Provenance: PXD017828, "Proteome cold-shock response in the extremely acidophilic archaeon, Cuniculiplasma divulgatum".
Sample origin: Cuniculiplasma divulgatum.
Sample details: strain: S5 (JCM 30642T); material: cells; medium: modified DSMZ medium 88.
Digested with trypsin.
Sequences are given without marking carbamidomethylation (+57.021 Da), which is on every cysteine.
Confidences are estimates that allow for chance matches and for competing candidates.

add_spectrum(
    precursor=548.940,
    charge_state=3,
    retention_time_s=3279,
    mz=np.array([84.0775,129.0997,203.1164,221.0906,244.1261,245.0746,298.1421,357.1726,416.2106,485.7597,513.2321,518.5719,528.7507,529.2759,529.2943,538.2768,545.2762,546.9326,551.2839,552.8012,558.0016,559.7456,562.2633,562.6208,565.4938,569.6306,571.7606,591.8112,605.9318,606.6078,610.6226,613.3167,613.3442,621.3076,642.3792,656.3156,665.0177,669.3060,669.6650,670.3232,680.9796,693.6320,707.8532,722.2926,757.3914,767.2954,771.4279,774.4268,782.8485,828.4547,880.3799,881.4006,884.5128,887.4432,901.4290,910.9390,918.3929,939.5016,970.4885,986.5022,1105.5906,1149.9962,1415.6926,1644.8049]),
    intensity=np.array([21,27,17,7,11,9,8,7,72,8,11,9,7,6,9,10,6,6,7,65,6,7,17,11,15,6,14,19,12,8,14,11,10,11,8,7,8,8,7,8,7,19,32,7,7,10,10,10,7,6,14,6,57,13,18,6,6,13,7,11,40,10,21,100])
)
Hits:
- MVDEAIVGNHGDIFK | fairly confident, 90%
PTMs: none
Explained intensity: 19%
Bonds covered: 5 of 14
Measured neutral mass: 1643.798 Da
Peaks accounted for: 887.4432 -> y8 | 986.5022 -> y9 | 707.8532 -> y13(2+) | 757.3914 -> y14(2+) | 562.2633 -> b11(2+) | 1644.8049 -> prec